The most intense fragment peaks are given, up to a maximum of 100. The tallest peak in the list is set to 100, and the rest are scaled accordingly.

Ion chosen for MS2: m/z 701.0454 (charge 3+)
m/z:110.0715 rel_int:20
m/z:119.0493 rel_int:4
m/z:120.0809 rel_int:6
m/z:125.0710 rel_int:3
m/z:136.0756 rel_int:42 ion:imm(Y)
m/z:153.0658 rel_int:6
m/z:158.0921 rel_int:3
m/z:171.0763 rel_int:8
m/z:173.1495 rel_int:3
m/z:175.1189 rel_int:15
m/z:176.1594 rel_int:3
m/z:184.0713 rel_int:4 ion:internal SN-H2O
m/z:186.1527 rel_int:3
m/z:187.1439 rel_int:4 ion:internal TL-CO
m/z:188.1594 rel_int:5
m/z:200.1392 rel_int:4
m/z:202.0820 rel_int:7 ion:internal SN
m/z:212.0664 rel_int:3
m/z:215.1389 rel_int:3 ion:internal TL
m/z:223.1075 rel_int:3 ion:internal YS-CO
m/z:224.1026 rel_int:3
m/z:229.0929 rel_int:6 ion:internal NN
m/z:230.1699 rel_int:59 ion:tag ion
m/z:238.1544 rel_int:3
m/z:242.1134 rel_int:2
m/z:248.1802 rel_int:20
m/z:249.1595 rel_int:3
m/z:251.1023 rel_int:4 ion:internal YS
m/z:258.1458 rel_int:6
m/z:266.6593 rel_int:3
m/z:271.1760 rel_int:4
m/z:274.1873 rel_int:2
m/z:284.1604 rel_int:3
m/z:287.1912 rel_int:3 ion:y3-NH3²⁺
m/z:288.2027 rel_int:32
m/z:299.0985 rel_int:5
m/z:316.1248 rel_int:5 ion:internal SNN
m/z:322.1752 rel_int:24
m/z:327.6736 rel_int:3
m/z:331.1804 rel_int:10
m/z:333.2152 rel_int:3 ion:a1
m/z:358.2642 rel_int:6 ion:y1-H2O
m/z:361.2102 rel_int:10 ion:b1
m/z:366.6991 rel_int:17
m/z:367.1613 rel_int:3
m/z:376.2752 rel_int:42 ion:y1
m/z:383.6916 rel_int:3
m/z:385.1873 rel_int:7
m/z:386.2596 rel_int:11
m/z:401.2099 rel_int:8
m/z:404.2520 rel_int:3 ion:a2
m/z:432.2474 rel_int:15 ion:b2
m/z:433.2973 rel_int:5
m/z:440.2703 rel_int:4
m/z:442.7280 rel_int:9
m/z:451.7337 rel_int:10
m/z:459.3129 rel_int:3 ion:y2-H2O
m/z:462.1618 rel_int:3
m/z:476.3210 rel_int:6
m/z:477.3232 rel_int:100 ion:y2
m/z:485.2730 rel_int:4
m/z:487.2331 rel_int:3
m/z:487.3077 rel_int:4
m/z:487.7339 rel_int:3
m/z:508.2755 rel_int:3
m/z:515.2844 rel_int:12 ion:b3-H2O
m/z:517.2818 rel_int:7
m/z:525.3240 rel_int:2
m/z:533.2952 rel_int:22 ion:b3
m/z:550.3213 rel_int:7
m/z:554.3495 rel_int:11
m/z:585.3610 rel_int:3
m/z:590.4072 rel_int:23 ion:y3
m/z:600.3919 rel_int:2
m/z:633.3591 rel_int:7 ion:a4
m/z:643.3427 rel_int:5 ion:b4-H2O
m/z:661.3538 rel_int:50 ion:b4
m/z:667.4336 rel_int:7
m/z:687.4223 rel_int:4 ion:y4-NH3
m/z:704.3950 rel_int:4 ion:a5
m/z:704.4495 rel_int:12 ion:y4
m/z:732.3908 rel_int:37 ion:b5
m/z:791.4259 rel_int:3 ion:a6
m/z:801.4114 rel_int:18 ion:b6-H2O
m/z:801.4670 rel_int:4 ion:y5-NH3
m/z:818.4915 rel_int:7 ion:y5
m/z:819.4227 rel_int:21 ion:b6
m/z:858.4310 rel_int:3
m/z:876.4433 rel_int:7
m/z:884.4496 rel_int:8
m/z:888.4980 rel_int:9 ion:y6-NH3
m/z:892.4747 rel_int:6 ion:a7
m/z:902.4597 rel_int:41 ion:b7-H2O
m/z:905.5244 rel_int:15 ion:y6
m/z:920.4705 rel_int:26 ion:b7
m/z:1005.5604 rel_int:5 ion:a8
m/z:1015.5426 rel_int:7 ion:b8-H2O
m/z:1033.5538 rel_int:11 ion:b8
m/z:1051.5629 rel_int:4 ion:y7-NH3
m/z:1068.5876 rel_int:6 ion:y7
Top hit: (+229.16)-MATQASTLYSNNITK(+229.16), 99%
Mods: a TMT 6/10/11-plex tag on the N-terminus and a TMT 6/10/11-plex tag on K15
Precursor mass error: -7.0 ppm
Explained intensity: 65%
Backbone bonds with an ion: 14 of 14
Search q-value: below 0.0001
Protein match: NAD(P) transhydrogenase, mitochondrial (NNT, A0A3Q2HMT7)
Organism: Equus caballus
Observed mass: 2100.114 Da
Stretches of unproven order: none

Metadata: This one is from Equus caballus. Sample conditions: strain: Thoroughbred; material: gluteus medius muscle; mixed groups: 5 RER-susceptible and 5 control horses in one TMT11 multiplex. The digest was prepared with trypsin. Acquired on Q Exactive HF.